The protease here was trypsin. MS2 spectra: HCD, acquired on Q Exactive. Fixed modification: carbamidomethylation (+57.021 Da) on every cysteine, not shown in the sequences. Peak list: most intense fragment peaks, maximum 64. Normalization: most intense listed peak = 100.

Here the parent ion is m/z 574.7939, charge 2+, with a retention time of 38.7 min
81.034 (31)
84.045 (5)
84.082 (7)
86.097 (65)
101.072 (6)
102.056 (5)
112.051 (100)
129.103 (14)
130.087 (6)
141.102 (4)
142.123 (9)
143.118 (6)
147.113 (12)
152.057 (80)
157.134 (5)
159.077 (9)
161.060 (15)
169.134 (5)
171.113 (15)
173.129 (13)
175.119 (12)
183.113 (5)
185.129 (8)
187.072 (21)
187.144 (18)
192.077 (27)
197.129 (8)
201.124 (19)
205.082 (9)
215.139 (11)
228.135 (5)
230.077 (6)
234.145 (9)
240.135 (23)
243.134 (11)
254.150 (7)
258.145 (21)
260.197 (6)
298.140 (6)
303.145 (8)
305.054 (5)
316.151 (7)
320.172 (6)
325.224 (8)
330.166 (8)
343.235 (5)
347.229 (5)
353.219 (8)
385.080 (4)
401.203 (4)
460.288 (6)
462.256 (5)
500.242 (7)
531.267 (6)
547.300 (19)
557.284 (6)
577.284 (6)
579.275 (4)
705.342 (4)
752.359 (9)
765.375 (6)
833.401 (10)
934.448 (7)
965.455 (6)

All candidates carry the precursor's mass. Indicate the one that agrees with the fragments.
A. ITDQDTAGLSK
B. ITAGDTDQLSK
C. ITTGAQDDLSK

Best fit: C
Count of matched b and y ions: 6 for A, 5 for B and 9 for C.

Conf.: 99%
Marked peaks:
m/z 84.045: immonium Q-17
m/z 84.082: immonium K-17
m/z 86.097: immonium L/I
m/z 101.072: immonium Q
m/z 129.103: y1-18
m/z 130.087: y1-17
m/z 147.113: y1
m/z 187.144: a2
m/z 197.129: b2-18
m/z 215.139: b2
m/z 234.145: y2
m/z 298.140: int(DLS-18)
m/z 316.151: int(DLS)
m/z 347.229: y3
m/z 462.256: y4
m/z 577.284: y5
m/z 705.342: y6
m/z 833.401: y8
m/z 934.448: y9